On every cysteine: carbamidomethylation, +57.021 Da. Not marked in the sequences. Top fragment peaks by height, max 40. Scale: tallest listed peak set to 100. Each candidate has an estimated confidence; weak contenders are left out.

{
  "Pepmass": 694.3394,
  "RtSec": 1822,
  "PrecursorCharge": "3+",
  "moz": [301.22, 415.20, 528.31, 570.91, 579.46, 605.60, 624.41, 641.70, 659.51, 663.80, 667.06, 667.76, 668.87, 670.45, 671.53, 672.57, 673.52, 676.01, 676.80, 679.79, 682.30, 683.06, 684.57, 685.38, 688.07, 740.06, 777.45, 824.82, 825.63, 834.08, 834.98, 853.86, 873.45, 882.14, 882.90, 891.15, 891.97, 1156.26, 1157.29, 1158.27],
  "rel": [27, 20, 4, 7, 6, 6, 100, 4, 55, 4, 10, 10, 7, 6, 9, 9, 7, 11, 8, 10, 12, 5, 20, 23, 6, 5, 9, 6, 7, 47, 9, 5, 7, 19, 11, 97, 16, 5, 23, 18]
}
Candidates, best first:
- HNNWALSTDTGENLLNPGK, 90%
PTMs: none; Chemical formula: C89H137N27O31; Theoretical neutral mass: 2079.9974 Da; Mass error: -0.5 ppm; Intensity explained: 51%; Cleavages seen: 5 of 18; Residues the ladder does not order: H1-T8, D9-E12, N13-L14, P17-K19
Matched peaks: y6-NH3 = 624.41; b16++ = 891.15; b15++ = 834.08; y3 = 301.22; y4 = 415.20; b16-H2O++ = 882.14; b14++ = 777.45; b15-H2O++ = 824.82; y11++ = 579.46; y5 = 528.31; b12++ = 663.80

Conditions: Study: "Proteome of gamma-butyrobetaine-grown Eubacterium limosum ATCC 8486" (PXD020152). The sample is from Eubacterium limosum. Recorded for this sample: strain: ATCC 8486; genome: CP019962.1; material: cells; treatment: gamma-butyrobetaine as growth substrate; dose: 50 mM; medium: defined anaerobic low salt medium. Protease used: trypsin. Analysis was carried out on Orbitrap Fusion. Low-resolution MS/MS; allow 0.5 m/z on fragment masses.